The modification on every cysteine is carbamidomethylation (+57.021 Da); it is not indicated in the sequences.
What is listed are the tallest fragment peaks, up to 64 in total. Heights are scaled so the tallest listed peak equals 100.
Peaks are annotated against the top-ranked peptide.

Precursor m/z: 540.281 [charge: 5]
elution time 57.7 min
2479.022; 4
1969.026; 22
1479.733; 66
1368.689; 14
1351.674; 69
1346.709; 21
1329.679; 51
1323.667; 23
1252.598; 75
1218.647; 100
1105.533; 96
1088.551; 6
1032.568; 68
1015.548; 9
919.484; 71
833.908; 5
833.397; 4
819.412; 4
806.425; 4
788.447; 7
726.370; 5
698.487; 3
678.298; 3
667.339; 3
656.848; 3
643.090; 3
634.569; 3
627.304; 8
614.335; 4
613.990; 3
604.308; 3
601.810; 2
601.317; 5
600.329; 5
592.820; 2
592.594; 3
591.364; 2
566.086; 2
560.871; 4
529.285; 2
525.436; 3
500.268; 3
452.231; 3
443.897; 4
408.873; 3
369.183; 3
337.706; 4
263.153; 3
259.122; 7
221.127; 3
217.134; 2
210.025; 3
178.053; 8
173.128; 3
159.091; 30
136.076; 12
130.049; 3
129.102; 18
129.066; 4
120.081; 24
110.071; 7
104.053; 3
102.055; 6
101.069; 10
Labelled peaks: y5++ (337.706); y6+ (788.447); y7+ (919.484); y8+ (1032.568); y9+ (1218.647); y10+ (1346.709); b9+ (1105.533); b9+++ (369.183); b10+ (1252.598); b11+ (1351.674); b12+ (1479.733); b13++ (833.397); y8-NH3+ (1015.548); y9-NH3++ (601.317); y10-NH3+ (1329.679); b11-H2O++ (667.339); a11+ (1323.667); Q immonium (101.069); M immonium (104.053); F immonium (120.081); Y immonium (136.076); W immonium (159.091)
Possible sequences:
1. YLDSRRAQDFVQWLMNTKRNR (strong)
PTMs: none
Molecular formula: C117H185N39O33S
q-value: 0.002
Measured neutral mass: 2696.369 Da

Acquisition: The study's record names Homo sapiens and Mus musculus. No protease digestion was performed before the peptides were measured. Acquisition instrument: Q Exactive.